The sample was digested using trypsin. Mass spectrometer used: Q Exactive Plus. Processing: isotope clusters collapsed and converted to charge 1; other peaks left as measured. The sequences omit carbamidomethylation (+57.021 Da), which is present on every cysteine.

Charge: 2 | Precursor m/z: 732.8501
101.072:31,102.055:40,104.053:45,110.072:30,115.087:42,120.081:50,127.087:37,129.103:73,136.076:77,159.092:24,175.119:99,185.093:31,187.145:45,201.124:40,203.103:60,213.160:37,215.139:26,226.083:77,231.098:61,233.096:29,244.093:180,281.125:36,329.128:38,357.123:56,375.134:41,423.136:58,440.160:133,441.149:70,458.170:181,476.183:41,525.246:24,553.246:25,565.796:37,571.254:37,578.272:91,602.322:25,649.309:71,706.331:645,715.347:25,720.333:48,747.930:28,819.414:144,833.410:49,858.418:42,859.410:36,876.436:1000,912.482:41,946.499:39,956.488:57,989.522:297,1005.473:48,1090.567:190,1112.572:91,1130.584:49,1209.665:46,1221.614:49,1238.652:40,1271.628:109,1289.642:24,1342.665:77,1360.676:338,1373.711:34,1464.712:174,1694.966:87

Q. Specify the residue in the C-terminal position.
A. Arginine, written R.

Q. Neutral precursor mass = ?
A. Computed: 1463.686 Da. Method: (m/z − 1.00728) × 2.

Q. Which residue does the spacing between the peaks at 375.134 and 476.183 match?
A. Measured gap 101.049 versus residue mass 101.048: a match to threonine (T).

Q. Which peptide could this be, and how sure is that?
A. ENMTIGIGAGQMSR
ID confidence: almost certain
Alternative assignments: none found

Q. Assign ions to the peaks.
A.
175.119 → y(1)+
578.272 → y(5)+
649.309 → y(6)+
706.331 → y(7)+
819.414 → y(8)+
876.436 → y(9)+
989.522 → y(10)+
1090.567 → y(11)+
1221.614 → y(12)+
244.093 → b(2)+
375.134 → b(3)+
476.183 → b(4)+
858.418 → y(9)-H2O+
859.410 → y(9)-NH3+
226.083 → b(2)-H2O+
357.123 → b(3)-H2O+
458.170 → b(4)-H2O+
571.254 → b(5)-H2O+
102.055 → a(1)+
187.145 → int(TI-CO)
215.139 → int(TI)
233.096 → int(MT)
101.072 → Imm-Q
104.053 → Imm-M

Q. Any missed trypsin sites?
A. The peptide contains none.

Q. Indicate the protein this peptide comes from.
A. Bifunctional purine biosynthesis protein PurH (purH, A0AB37VE19), residues 437 to 450; it is shared, with other genes numbering 1.

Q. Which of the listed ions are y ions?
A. y1, y5, y6, y7, y8, y9, y10, y11 and y12.

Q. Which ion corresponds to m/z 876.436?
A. The annotation at m/z 876.436 is y(9)+, which stands for the last 9 residues (GIGAGQMSR), charge 1+.